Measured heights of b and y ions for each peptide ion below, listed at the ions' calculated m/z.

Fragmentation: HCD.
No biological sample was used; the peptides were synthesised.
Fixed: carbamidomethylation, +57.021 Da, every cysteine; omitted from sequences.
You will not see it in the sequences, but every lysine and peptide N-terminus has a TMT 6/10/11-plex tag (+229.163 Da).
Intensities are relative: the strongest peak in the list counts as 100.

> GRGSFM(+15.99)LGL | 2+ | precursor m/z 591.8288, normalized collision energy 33
[
m/z 132.102: 17 [y1]
m/z 189.123: 70 [y2]
m/z 287.192: 3 [b1]
m/z 294.177: 12 [b4++]
m/z 302.207: 33 [y3]
m/z 367.711: 22 [b5++]
m/z 441.229: 97 [b6++]
m/z 443.293: 6 [b2]
m/z 497.771: 73 [b7++]
m/z 500.314: 6 [b3]
m/z 526.281: 100 [b8++]
m/z 587.346: 6 [b4]
m/z 734.415: 11 [b5]
m/z 881.450: 20 [b6]
m/z 994.534: 6 [b7]
]

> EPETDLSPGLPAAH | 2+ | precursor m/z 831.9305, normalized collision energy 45
[
m/z 156.077: 100 [y1]
m/z 227.114: 25 [y2]
m/z 298.151: 7 [y3]
m/z 359.213: 34 [b1]
m/z 395.204: 9 [y4]
m/z 456.266: 3 [b2]
m/z 585.308: 7 [b3]
m/z 686.356: 3 [b4]
m/z 801.383: 33 [b5]
m/z 914.467: 6 [b6]
m/z 1001.499: 6 [b7]
m/z 1155.573: 1 [b9]
]

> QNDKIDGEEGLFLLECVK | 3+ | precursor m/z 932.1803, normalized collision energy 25
[
m/z 376.276: 33 [y1]
m/z 475.344: 9 [y2]
m/z 529.324: 3 [b5++]
m/z 586.837: 100 [b6++]
m/z 635.375: 27 [y3]
m/z 679.869: 7 [b8++]
m/z 744.391: 21 [b9++]
m/z 764.417: 34 [y4]
m/z 772.901: 8 [b10++]
m/z 829.443: 41 [b11++]
m/z 869.450: 4 [y13++]
m/z 877.501: 31 [y5]
m/z 902.978: 43 [b12++]
m/z 959.520: 54 [b13++]
m/z 990.586: 15 [y6]
m/z 1016.062: 46 [b14++]
m/z 1080.583: 34 [b15++]
m/z 1104.621: 20 [y15++]
m/z 1137.654: 11 [y7]
m/z 1160.598: 13 [b16++]
m/z 1162.135: 6 [y16++]
m/z 1210.133: 18 [b17++]
m/z 1219.156: 5 [y17++]
m/z 1307.760: 9 [y9]
m/z 1622.866: 18 [y12]
]

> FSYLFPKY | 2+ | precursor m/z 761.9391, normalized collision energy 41
[
m/z 377.239: 29 [b1]
m/z 464.271: 48 [b2]
m/z 539.339: 11 [y2]
m/z 627.334: 75 [b3]
m/z 636.392: 100 [y3]
m/z 671.402: 3 [b7++]
m/z 740.418: 67 [b4]
m/z 783.460: 26 [y4]
m/z 887.486: 23 [b5]
m/z 896.544: 6 [y5]
m/z 1059.608: 2 [y6]
m/z 1146.640: 3 [y7]
]

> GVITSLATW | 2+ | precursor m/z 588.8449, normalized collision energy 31
[
m/z 205.097: 47 [y1]
m/z 287.192: 2 [b1]
m/z 306.145: 56 [y2]
m/z 386.260: 10 [b2]
m/z 499.344: 18 [b3]
m/z 600.392: 23 [b4]
m/z 687.424: 91 [b5]
m/z 800.508: 86 [b6]
m/z 871.545: 100 [b7]
m/z 972.593: 35 [b8]
]

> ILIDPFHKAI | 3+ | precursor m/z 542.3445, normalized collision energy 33
[
m/z 343.254: 7 [b1]
m/z 349.232: 42 [y4++]
m/z 422.766: 8 [y5++]
m/z 456.338: 10 [b2]
m/z 471.292: 84 [y6++]
m/z 528.806: 2 [y7++]
m/z 533.318: 8 [b7++]
m/z 560.397: 31 [y3]
m/z 569.422: 7 [b3]
m/z 641.890: 2 [y9++]
m/z 684.449: 100 [b4]
m/z 697.456: 20 [y4]
m/z 781.502: 3 [b5]
m/z 844.524: 3 [y5]
m/z 928.570: 13 [b6]
m/z 941.577: 2 [y6]
]

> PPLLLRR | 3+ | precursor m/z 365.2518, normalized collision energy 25
[
m/z 166.114: 3 [y2++]
m/z 175.119: 95 [y1]
m/z 222.656: 10 [y3++]
m/z 279.198: 13 [y4++]
m/z 327.223: 49 [b1]
m/z 331.220: 10 [y2]
m/z 384.266: 16 [y6++]
m/z 424.276: 8 [b2]
m/z 444.304: 29 [y3]
m/z 460.318: 68 [b6++]
m/z 537.360: 100 [b3]
m/z 557.388: 19 [y4]
m/z 650.444: 28 [b4]
m/z 670.472: 4 [y5]
m/z 763.528: 9 [b5]
m/z 767.525: 17 [y6]
]

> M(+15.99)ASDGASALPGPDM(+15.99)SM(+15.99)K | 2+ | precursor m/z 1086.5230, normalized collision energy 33
[
m/z 376.276: 21 [y1]
m/z 377.206: 21 [b1]
m/z 448.243: 8 [b2]
m/z 523.311: 8 [y2]
m/z 535.275: 8 [b3]
m/z 562.270: 8 [y8++]
m/z 610.343: 8 [y3]
m/z 650.302: 54 [b4]
m/z 707.323: 4 [b5]
m/z 757.379: 21 [y4]
m/z 778.360: 17 [b6]
m/z 865.392: 12 [b7]
m/z 936.429: 46 [b8]
m/z 969.458: 8 [y6]
m/z 1026.480: 4 [y7]
m/z 1049.513: 100 [b9]
m/z 1123.532: 71 [y8]
m/z 1236.617: 8 [y9]
m/z 1415.667: 4 [b13]
m/z 1522.744: 8 [y13]
]

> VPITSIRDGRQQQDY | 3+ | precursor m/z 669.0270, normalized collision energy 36
[
m/z 182.081: 17 [y1]
m/z 297.108: 9 [y2]
m/z 329.239: 100 [b1]
m/z 426.291: 3 [b2]
m/z 498.824: 9 [b7++]
m/z 539.375: 23 [b3]
m/z 556.337: 23 [b8++]
m/z 584.848: 3 [b9++]
m/z 640.423: 11 [b4]
m/z 662.899: 6 [b10++]
m/z 726.928: 6 [b11++]
m/z 727.455: 14 [b5]
m/z 838.921: 49 [y14++]
m/z 894.406: 14 [y7]
m/z 1009.433: 9 [y8]
]

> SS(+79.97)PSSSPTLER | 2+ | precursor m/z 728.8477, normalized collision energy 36
[
m/z 175.119: 44 [y1]
m/z 304.162: 5 [y2]
m/z 317.202: 23 [b1]
m/z 417.246: 4 [y3]
m/z 484.201: 19 [b2]
m/z 615.346: 11 [y5]
m/z 668.285: 2 [b4]
m/z 702.378: 8 [y6]
m/z 789.410: 6 [y7]
m/z 876.442: 5 [y8]
m/z 973.495: 100 [y9]
]

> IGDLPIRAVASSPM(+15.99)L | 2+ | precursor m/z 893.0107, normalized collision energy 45
[
m/z 279.137: 6 [y2]
m/z 343.254: 17 [b1]
m/z 376.190: 7 [y3]
m/z 400.276: 8 [b2]
m/z 497.816: 9 [b7++]
m/z 515.303: 100 [b3]
m/z 533.335: 3 [b8++]
m/z 582.869: 3 [b9++]
m/z 618.387: 3 [b10++]
m/z 628.387: 47 [b4]
m/z 661.903: 3 [b11++]
m/z 705.419: 2 [b12++]
m/z 725.440: 5 [b5]
m/z 838.524: 7 [b6]
]

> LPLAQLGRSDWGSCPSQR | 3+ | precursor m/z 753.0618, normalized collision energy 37
[
m/z 175.119: 38 [y1]
m/z 303.178: 5 [y2]
m/z 343.254: 95 [b1]
m/z 487.262: 19 [y4]
m/z 539.850: 10 [b8++]
m/z 553.391: 19 [b3]
m/z 624.428: 19 [b4]
m/z 640.880: 62 [b10++]
m/z 647.293: 10 [y5]
m/z 762.430: 5 [b12++]
m/z 791.346: 14 [y7]
m/z 805.946: 10 [b13++]
m/z 852.897: 10 [y15++]
m/z 885.962: 14 [b14++]
m/z 909.439: 10 [y16++]
m/z 957.966: 100 [y17++]
m/z 977.426: 48 [y8]
m/z 1042.033: 10 [b17++]
m/z 1092.453: 5 [y9]
m/z 1179.485: 14 [y10]
]

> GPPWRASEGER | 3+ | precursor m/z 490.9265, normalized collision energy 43
[
m/z 175.119: 65 [y1]
m/z 287.192: 100 [b1]
m/z 304.162: 2 [y2]
m/z 361.183: 29 [y3]
m/z 384.244: 34 [b2]
m/z 402.702: 2 [y7++]
m/z 412.242: 8 [b5++]
m/z 447.761: 1 [b6++]
m/z 481.297: 1 [b3]
m/z 490.226: 6 [y4]
m/z 495.741: 1 [y8++]
m/z 544.268: 5 [y9++]
m/z 555.798: 11 [b8++]
m/z 577.258: 17 [y5]
m/z 592.794: 7 [y10++]
m/z 648.295: 31 [y6]
m/z 648.830: 10 [b10++]
m/z 667.377: 7 [b4]
]

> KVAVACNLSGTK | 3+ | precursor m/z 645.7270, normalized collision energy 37
[
m/z 294.218: 6 [b1++]
m/z 343.752: 15 [b2++]
m/z 376.276: 32 [y1]
m/z 379.270: 63 [b3++]
m/z 428.805: 51 [b4++]
m/z 464.323: 37 [b5++]
m/z 477.323: 13 [y2]
m/z 534.345: 51 [y3]
m/z 544.339: 52 [b6++]
m/z 601.360: 92 [b7++]
m/z 621.377: 100 [y4]
m/z 657.902: 23 [b8++]
m/z 686.497: 6 [b2]
m/z 701.418: 10 [b9++]
m/z 729.929: 2 [b10++]
m/z 734.461: 22 [y5]
m/z 757.534: 13 [b3]
m/z 780.453: 1 [b11++]
m/z 848.504: 16 [y6]
m/z 856.602: 15 [b4]
m/z 927.639: 11 [b5]
m/z 1008.535: 11 [y7]
m/z 1079.572: 11 [y8]
m/z 1087.670: 5 [b6]
m/z 1178.640: 3 [y9]
m/z 1201.713: 9 [b7]
m/z 1249.677: 3 [y10]
m/z 1348.746: 3 [y11]
]